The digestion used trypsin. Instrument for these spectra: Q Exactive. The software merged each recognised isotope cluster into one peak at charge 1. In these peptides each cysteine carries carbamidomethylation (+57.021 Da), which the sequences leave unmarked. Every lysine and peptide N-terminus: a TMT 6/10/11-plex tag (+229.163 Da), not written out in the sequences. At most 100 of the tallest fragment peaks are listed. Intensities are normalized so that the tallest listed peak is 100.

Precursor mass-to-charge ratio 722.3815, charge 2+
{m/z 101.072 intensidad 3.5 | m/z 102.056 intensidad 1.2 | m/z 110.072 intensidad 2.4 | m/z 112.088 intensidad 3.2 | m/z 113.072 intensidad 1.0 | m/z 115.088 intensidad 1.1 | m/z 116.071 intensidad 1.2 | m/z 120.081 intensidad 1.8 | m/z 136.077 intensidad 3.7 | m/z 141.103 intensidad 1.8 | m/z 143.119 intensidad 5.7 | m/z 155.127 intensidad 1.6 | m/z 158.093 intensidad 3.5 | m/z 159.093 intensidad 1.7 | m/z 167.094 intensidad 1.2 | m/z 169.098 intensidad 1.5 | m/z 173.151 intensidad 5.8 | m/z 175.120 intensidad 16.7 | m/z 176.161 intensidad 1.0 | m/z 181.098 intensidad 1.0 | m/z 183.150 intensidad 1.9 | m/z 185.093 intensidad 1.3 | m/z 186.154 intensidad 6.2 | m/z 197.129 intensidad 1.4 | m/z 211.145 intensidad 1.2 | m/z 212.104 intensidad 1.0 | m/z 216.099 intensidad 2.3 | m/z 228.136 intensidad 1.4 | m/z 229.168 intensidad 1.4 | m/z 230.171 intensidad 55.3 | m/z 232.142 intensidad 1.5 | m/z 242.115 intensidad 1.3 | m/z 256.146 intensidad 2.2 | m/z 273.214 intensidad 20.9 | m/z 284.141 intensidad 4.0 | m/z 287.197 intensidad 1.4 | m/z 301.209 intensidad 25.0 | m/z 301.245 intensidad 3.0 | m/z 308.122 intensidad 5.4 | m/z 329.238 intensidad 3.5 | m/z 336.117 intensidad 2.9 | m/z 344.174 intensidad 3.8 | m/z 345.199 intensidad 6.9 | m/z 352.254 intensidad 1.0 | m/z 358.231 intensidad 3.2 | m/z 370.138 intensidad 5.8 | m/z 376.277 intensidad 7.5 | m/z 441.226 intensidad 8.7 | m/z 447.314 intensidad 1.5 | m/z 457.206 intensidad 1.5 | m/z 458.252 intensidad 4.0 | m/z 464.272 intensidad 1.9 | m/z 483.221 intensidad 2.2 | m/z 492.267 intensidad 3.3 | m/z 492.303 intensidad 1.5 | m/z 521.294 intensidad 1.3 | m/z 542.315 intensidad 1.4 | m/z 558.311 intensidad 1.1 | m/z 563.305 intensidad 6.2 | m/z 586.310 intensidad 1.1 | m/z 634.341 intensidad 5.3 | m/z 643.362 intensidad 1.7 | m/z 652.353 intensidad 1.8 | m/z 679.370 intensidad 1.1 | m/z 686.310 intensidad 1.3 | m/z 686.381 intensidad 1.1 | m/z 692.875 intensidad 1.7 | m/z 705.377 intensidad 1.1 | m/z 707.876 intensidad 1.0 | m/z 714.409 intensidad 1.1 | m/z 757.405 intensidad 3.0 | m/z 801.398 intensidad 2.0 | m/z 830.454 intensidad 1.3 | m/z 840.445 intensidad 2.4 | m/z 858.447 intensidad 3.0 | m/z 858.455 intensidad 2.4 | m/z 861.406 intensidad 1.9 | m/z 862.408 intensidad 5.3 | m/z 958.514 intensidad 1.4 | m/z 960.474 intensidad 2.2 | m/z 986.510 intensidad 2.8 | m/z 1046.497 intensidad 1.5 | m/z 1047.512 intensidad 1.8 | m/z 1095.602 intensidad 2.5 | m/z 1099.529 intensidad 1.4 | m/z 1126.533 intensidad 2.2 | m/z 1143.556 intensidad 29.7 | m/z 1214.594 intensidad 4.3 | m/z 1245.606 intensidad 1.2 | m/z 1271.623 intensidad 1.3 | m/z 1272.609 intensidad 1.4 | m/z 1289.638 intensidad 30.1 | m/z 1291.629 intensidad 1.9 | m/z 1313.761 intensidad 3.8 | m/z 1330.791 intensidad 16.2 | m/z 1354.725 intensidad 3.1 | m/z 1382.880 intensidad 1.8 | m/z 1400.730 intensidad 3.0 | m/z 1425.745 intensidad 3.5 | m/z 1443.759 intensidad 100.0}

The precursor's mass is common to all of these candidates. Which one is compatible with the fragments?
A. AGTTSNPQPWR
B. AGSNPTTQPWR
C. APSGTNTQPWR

It is C, APSGTNTQPWR.

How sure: near certain
Assignments: 101.072 = imm(Q), 112.088 = imm(R-NH3), 158.093 = y1-NH3, 159.093 = imm(W), 175.120 = y1, 230.171 = tag ion, 242.115 = int. PSG, 273.214 = a1, 301.209 = b1, 344.174 = y2-NH3, 441.226 = y3-NH3, 457.206 = int. PSGTN, 458.252 = y3, 542.315 = b4, 586.310 = y4, 643.362 = b5, 757.405 = b6, 801.398 = y6, 830.454 = a7, 840.445 = b7-H2O, 858.455 = b7, 958.514 = a8, 986.510 = b8, 1046.497 = y9, 1126.533 = y10-NH3, 1143.556 = y10, 1443.759 = precursor